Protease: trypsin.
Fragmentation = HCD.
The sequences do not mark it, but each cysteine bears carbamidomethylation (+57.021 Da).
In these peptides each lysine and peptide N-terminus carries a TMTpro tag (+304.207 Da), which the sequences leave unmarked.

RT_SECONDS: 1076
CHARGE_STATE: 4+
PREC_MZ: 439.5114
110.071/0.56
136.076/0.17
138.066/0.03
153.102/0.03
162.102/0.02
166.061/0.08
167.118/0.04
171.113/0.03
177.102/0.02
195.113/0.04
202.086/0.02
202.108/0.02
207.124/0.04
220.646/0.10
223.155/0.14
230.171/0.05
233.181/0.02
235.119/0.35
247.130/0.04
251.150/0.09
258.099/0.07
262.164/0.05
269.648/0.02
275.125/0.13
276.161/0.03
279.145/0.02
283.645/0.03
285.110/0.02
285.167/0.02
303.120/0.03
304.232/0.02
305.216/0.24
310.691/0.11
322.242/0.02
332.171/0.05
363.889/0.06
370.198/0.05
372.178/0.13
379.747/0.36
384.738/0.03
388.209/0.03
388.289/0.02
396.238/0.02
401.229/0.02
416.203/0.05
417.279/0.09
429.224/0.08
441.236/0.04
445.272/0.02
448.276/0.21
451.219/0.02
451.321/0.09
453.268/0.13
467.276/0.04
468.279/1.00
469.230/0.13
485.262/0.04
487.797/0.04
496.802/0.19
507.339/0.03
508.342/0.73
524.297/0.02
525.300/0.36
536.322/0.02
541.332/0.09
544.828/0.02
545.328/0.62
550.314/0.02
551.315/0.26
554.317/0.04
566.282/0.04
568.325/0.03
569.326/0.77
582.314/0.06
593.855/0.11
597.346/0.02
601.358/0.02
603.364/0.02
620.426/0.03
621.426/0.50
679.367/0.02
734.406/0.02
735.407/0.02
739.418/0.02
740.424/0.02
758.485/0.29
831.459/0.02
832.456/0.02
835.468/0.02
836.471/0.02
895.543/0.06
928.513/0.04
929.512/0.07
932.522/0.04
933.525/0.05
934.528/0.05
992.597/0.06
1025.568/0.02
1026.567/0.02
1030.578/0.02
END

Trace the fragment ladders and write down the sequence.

A neutral mass of 1754.016 Da follows from the precursor at m/z 439.5114 with charge 4+.

y-ion ladder, read starting at the C-terminus, from H2O plus a proton (19.018):
y1 451.321: +432.303 = K(+304.21)
y2 508.342: +57.021 = G
y3 621.426: +113.084 = L/I
y4 758.485: +137.059 = H
y5 895.543: +137.058 = H
y6 992.597: +97.054 = P
From the final y ion to the whole peptide (MH+): 762.43 = an unresolved gap

Take a proton (1.007) as the start and read the b series from the N-terminus:
b1 468.279: +467.272 = Y with the terminal +304.21
b2 569.326: +101.047 = T

From b 569.326, y 992.597 and the neutral mass: 194.11 = possibly P + P

So far the sequence reads YT[gap 194.11]PHHLGK, with masses in place of the unread parts. Each L may be isoleucine.

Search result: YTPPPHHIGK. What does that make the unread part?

Gap 194.11 -> PP (194.106)
Peptide mass: 1754.012 Da (calculated).

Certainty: confident, 99%
Annotation: 468.28 [b1]; 569.33 [b2]; 508.34 [y2]; 545.33 [y7++]; 110.07 [imm H]; 621.43 [y3]; 379.75 [y4++]; 235.12 [int. PH]; 758.49 [y4]; 551.32 [b2-H2O]; 305.22 [intact tag]; 448.28 [y5++]; 496.80 [y6++]; 136.08 [imm Y]; 223.16 [int. HI-CO]; 372.18 [int. PHH]; 469.23 [int. PPHH]; 275.13 [int. HH]; 593.86 [y8++]; 251.15 [int. HI]; 541.33 [a2]; 451.32 [y1]; 429.22 [int. PPPH]; 895.54 [y5]; 582.31 [int. PPHHI]; 363.89 [y7+++]; 992.60 [y6]; 332.17 [int. PPH]; 566.28 [int. PPPHH]; 195.11 [int. PP]; 247.13 [int. HH-CO]; 207.12 [int. PH-CO]; 167.12 [int. PP-CO]; 485.26 [int. PHHI]; 388.21 [int. HHI]; 171.11 [int. IG]; 396.24 [y8+++]; 679.37 [int. PPPHHI]